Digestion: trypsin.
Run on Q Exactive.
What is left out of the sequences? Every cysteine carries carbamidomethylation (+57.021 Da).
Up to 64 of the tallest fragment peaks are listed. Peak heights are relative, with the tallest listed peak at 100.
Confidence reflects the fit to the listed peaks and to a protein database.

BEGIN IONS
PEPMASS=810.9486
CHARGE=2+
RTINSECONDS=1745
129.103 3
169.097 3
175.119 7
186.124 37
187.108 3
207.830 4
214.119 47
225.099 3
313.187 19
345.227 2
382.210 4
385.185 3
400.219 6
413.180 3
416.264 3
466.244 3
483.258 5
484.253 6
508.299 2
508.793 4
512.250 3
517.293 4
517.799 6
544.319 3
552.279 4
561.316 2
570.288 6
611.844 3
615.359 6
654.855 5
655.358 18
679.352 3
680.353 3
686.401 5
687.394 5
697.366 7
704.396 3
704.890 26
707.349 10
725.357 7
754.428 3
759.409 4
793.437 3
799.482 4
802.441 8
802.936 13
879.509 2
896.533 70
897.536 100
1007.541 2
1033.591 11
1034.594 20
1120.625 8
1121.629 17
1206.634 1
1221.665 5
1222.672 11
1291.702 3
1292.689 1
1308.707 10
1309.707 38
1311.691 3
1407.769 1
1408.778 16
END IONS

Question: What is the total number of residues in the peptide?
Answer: The peptide has 16 residues.

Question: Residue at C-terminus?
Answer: Arginine, symbol R.

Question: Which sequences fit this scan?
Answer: NVVSTSHPLAAQAGLR (99%)

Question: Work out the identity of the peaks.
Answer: y1 at 175.119; y3 at 345.227; y4 at 416.264; y5 at 544.319; y6 at 615.359; y7 at 686.401; y8 at 799.482; y9 at 896.533; y10 at 1033.591; y10++ at 517.293; y11 at 1120.625; y12 at 1221.665; y13 at 1308.707; y13++ at 654.855; y14 at 1407.769; y14++ at 704.396; b2 at 214.119; b3 at 313.187; b4 at 400.219; b7 at 725.357; y9-NH3 at 879.509; y10-NH3++ at 508.793; b4-H2O at 382.210; b5-H2O at 483.258; b6-H2O at 570.288; b7-H2O at 707.349; a2 at 186.124; a7 at 697.366; precursor-NH3++ at 802.441; int(VS-H2O) at 169.097; int(VS) at 187.108; int(SH) at 225.099; int(STSH) at 413.180; precursor-NH3++ 13C at 802.936

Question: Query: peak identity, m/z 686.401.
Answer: What appears at m/z 686.401 is y7, namely the last 7 residues (AAQAGLR), charge 1+.